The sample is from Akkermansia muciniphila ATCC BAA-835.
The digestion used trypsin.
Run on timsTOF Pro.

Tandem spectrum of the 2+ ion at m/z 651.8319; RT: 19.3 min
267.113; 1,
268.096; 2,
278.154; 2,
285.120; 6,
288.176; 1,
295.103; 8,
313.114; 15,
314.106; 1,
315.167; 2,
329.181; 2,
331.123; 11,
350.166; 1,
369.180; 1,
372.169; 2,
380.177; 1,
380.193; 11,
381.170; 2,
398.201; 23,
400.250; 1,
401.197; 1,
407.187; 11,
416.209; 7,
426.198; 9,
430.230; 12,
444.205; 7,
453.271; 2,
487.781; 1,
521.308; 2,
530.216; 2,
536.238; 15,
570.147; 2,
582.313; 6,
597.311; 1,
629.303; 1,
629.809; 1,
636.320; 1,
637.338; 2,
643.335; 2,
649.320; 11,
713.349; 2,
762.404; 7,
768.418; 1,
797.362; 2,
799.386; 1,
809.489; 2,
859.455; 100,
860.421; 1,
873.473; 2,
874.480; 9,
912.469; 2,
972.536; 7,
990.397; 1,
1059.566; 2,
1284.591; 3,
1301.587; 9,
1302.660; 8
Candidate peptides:
1. EGGSIPIIEEMK	99%
Modifications: none
Share of listed intensity explained: 67%
Backbone bonds with an ion: 8 of 11
From protein: Peptidase M20 (Amuc_1759, B2UMM1)
Protein's organism: Akkermansia muciniphila
Measured neutral mass: 1301.649 Da
Residues whose order the peaks leave open: E1-G3, M11-K12
Assigned peaks: 859.455: y_7+, 313.114: b_4-H2O+, 536.238: y_4+, 430.230: y_7++, 649.320: y_5+, 407.187: y_3+, 331.123: b_4+, 426.198: b_5-H2O+, 1302.660: p+, 444.205: b_5+, 762.404: y_6+, 972.536: y_8+, 416.209: a_5+, 582.313: internal-PIIEE, 278.154: y_2+, 713.349: internal-PIIEEM, 315.167: internal-GGSI, 453.271: internal-PIIE, 1059.566: y_9+